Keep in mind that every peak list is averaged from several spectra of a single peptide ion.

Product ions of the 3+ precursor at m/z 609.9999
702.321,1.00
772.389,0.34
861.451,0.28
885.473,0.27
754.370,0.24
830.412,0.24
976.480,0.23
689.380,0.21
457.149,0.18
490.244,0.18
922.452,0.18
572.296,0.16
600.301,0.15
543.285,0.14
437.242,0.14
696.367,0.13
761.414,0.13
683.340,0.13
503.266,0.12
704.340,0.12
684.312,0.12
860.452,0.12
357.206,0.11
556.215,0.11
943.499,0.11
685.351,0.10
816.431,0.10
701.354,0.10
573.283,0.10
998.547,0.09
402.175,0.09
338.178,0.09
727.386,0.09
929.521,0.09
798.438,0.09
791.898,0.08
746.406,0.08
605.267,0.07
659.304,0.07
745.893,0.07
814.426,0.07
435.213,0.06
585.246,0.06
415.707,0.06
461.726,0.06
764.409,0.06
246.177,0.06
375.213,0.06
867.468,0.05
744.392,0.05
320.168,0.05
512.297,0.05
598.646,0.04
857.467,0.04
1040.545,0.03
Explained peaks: 246.177 [y2], 320.168 [b3-H2O], 338.178 [b3], 357.206 [y3-H2O], 375.213 [y3], 415.707 [y7(2+)], 435.213 [int(VYTA)], 437.242 [b4], 457.149 [int(PDN[Deamidated]E)], 490.244 [y4], 543.285 [y14(3+)], 556.215 [int(PDN[Deamidated]EV)], 572.296 [y15(3+)], 600.301 [b5], 605.267 [y5], 683.340 [b6-H2O], 684.312 [y6-H2O], 696.367 [y12(2+)], 701.354 [b6], 702.321 [y6], 727.386 [b13(2+)], 744.392 [a7], 745.893 [y13(2+)], 746.406 [y13(2+) iso1], 754.370 [b7-H2O], 772.389 [b7], 791.898 [b14(2+)], 814.426 [y14(2+)], 830.412 [y7], 857.467 [a8], 867.468 [b8-H2O], 885.473 [b8], 943.499 [y8], 998.547 [b9]
Match: LSHVYTAILKPDN[Deamidated]EVK, probability 99%
Mods: deamidation on N13
Monoisotopic mass: 1826.9778 Da

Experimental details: The biological material was derived from Zea mays. The peptide ions were fragmented by CID.